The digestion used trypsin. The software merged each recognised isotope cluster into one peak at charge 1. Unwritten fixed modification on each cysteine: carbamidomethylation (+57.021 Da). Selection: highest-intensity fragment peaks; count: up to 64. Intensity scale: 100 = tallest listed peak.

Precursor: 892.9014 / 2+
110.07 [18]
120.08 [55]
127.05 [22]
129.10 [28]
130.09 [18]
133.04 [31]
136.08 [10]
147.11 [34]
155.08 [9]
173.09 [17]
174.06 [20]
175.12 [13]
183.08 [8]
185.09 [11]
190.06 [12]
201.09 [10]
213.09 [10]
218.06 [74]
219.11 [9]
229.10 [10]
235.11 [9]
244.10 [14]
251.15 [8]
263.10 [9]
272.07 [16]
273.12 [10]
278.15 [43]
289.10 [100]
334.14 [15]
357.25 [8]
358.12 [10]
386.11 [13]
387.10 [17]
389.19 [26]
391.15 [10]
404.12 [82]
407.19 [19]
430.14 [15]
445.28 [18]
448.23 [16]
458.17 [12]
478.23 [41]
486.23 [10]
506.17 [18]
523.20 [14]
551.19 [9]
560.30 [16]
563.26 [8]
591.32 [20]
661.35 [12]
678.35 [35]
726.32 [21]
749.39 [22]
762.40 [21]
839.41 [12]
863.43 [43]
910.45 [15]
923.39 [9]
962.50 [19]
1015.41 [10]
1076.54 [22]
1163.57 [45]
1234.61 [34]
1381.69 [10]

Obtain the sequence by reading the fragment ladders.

The precursor's neutral mass is 1783.788 Da, given m/z 892.9014 and charge 2+.

In the y series, reading runs from the C-terminus and begins at water plus a proton (19.018):
y1 147.11: +128.09 = K
y2 278.15: +131.04 = M
y3 407.19: +129.04 = E
y4 478.23: +71.04 = A
y5 591.32: +113.09 = L/I
y6 678.35: +87.03 = S
y7 749.39: +71.04 = A
y8 863.43: +114.04 = N
y9 962.50: +99.07 = V
y10 1076.54: +114.04 = N
y11 1163.57: +87.03 = S
y12 1234.61: +71.04 = A
y13 1381.69: +147.08 = F
How far from the last y ion to MH+? 403.11 = a gap, not read here

b series read N-terminus first; origin at a proton (1.007):
b2 218.06: +217.05 = a mass that would fit C(+57.02) + G
b3 289.10: +71.04 = A
b4 404.12: +115.02 = D
b5 551.19: +147.07 = F

What the steps support is {217.05}ADFASNVNASLAEMK; they leave the rest open. I and L are not distinguished.

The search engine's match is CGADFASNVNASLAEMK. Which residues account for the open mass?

217.05: C[+57.0215]G, 217.052 by calculation
The whole peptide comes to 1783.787 Da, against 1783.788 measured.

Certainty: near certain
Annotation: F immonium (120.08), y1-H2O (129.10), y1-NH3 (130.09), a1 (133.04), y1 (147.11), AE-CO internal (173.09), AE-H2O internal (183.08), a2 (190.06), AE internal (201.09), b2 (218.06), FA internal (219.11), DF-CO internal (235.11), GAD internal (244.10), DF internal (263.10), ASN internal (273.12), y2 (278.15), b3 (289.10), ADF internal (334.14), b4-H2O (386.11), y3-H2O (389.19), b4 (404.12), y3 (407.19), y4 (478.23), a5 (523.20), b5 (551.19), y5 (591.32), y6 (678.35), y7 (749.39), y8 (863.43), y9 (962.50), y10 (1076.54), y11 (1163.57), y12 (1234.61), y13 (1381.69)